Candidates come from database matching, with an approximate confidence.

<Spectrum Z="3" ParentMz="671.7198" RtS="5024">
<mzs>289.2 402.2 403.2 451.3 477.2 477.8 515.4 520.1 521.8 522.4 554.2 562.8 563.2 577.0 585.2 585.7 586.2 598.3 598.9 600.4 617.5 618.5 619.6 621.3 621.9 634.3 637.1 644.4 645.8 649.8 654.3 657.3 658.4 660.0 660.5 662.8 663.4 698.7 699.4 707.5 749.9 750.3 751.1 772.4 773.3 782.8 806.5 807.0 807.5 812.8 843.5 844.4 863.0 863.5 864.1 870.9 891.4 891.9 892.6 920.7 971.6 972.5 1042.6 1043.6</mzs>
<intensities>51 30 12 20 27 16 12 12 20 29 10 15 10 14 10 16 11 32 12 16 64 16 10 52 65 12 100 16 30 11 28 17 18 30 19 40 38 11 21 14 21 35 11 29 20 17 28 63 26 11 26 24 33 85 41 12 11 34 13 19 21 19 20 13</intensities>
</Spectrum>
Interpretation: [TMTpro]-QALPGSLAQAQELIGGR
Match probability: 99%
Modifications: a TMTpro tag on the N-terminus
Chemical formula: C81[13C]7H150N24[15N]2O27
Precursor mass error: +1.8 ppm
Share of listed intensity explained: 33%
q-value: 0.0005
Identified fragments: [(289.2, "y3"), (402.2, "y4"), (515.4, "y5"), (644.4, "y6"), (772.4, "y7"), (843.5, "y8"), (617.5, "b3"), (621.3, "b10++"), (750.3, "b12++"), (806.5, "b13++"), (863.5, "b14++"), (891.9, "b15++"), (521.8, "y10++ or b8++"), (971.6, "b7 or y9"), (1042.6, "b8 or y10"), (618.5, "b3 isotope")]

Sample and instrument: The sample originates from Streptomyces formicae. The proteins were cleaved with trypsin. MS/MS on Orbitrap Eclipse, fragmentation by CID. Fragment masses are of low resolution, good to about 0.5 m/z.